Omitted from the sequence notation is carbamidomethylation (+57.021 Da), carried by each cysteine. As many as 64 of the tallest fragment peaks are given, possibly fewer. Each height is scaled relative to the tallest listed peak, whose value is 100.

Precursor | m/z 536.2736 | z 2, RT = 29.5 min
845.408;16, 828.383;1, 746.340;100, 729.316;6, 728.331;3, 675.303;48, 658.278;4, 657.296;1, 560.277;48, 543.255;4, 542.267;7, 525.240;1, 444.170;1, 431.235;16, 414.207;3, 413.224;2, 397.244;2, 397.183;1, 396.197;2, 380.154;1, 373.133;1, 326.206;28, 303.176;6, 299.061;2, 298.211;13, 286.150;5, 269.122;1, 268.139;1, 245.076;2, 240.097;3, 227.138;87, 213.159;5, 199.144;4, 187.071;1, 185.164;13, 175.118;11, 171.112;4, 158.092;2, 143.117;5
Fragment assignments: {"175.118": "y1", "303.176": "y2", "431.235": "y3", "560.277": "y4", "675.303": "y5", "746.340": "y6", "845.408": "y7", "227.138": "b2", "326.206": "b3", "397.244": "b4", "158.092": "y1-NH3", "286.150": "y2-NH3", "413.224": "y3-H2O", "414.207": "y3-NH3", "542.267": "y4-H2O", "543.255": "y4-NH3", "657.296": "y5-H2O", "658.278": "y5-NH3", "728.331": "y6-H2O", "729.316": "y6-NH3", "828.383": "y7-NH3", "199.144": "a2", "298.211": "a3", "143.117": "int VA-CO", "171.112": "int VA", "185.164": "int LV-CO", "187.071": "int AD", "213.159": "int LV", "245.076": "int DE", "373.133": "int DEQ", "444.170": "int ADEQ"}
Match: [+42.0106]-ALVADEQQR
Chance of being right: 99%
Formula: C44H74N14O17
Calculated monoisotopic mass: 1070.5356 Da
Intensity explained: 97%
Bonds covered: 7 of 8
Protein's organism: Homo sapiens
Order not fixed by the main ion series: A1-L2

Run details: Organism: Homo sapiens. How were the ions fragmented? By HCD.